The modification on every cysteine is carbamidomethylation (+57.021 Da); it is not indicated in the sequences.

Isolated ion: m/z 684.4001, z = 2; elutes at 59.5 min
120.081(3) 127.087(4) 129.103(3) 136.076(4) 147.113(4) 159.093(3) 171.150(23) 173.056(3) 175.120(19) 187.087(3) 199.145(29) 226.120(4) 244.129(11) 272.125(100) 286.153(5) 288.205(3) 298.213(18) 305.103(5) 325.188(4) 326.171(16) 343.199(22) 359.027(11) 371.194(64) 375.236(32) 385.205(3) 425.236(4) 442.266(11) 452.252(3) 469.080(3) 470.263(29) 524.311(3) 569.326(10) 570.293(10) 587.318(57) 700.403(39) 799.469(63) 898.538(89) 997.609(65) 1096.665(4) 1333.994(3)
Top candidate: GDVVVVVLPDSIR (confidence 99%)
Modified residues: none; Elemental formula: C61H106N16O19; Monoisotopic mass: 1366.7820 Da; Error: +2.7 ppm; Intensity explained: 91%; Bonds covered: 10 of 12; Protein match: Cystathionine beta-synthase (SMACR_09602, A0A8S8ZJL7); Location: 310-322; Species: Sordaria macrospora; Stretches of unproven order: G1-D2, P9-D10
Marked peaks: VV-CO internal (171.150), b2 (173.056), y1 (175.120), VV internal (199.145), a3 (244.129), b3 (272.125), y2 (288.205), VVV internal (298.213), LPD internal (326.171), a4 (343.199), b4 (371.194), y3 (375.236), a5 (442.266), b5-H2O (452.252), b5 (470.263), b6 (569.326), y5-NH3 (570.293), y5 (587.318), y6 (700.403), y7 (799.469), y8 (898.538), y9 (997.609), y10 (1096.665)

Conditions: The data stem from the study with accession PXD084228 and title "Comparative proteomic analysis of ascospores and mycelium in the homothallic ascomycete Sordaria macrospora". Sample organism: Sordaria macrospora. Sample details: genotype: wild type; medium: SWG medium. The digesting enzyme was trypsin. The peptide ions were fragmented by HCD; the mass spectrometer was Q Exactive HF.